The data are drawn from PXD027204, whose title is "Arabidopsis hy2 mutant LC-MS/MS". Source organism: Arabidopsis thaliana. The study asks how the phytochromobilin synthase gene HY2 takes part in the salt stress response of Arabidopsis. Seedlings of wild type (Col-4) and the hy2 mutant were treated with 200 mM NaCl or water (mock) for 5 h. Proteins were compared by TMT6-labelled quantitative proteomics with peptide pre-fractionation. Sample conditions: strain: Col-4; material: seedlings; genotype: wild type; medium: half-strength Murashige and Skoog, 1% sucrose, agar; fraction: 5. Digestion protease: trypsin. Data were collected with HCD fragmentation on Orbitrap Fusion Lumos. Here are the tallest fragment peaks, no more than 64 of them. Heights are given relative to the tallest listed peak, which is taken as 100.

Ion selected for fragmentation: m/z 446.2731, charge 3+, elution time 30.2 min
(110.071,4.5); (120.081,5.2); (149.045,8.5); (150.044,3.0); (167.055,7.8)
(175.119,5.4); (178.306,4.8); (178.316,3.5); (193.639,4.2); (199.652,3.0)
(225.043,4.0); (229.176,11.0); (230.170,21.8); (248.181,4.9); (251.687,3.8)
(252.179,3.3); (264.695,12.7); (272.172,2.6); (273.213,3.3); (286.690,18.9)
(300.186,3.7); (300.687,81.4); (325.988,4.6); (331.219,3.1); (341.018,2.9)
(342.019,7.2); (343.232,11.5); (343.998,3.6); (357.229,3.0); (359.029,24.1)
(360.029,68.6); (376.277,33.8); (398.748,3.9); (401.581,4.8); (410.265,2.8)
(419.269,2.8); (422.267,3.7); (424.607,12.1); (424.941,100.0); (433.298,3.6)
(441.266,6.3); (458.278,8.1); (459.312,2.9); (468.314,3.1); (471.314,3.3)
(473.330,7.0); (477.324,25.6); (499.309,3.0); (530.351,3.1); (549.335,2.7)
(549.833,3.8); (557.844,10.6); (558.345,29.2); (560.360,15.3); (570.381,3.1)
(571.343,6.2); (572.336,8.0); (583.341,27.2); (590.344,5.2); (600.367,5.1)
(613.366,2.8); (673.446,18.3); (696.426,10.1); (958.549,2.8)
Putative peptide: [TMT6plex]-RVDLM[Oxidation]TK[TMT6plex] (confidence 98%)
Modifications: a TMT 6/10/11-plex tag on the N-terminus, oxidation on M5 and a TMT 6/10/11-plex tag on K7
Molecular formula: C52[13C]8H107N13[15N]2O16S
Calculated monoisotopic mass: 1335.7950 Da
Mass error: +1.8 ppm
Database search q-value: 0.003
Observed mass: 1335.797 Da
Order not fixed by the main ion series: V2-D3
Assigned peaks: y1 376.28, y2 477.32, b1²⁺ 193.64, b3 600.37, b3²⁺ 300.69, b4²⁺ 357.23, y2-H2O 459.31, y3-CH4SO 560.36, y4-CH4SO 673.45, b2-NH3 468.31, b3-NH3 583.34, b4-NH3 696.43, precursor-CH4SO³⁺ 424.94, intact tag 230.17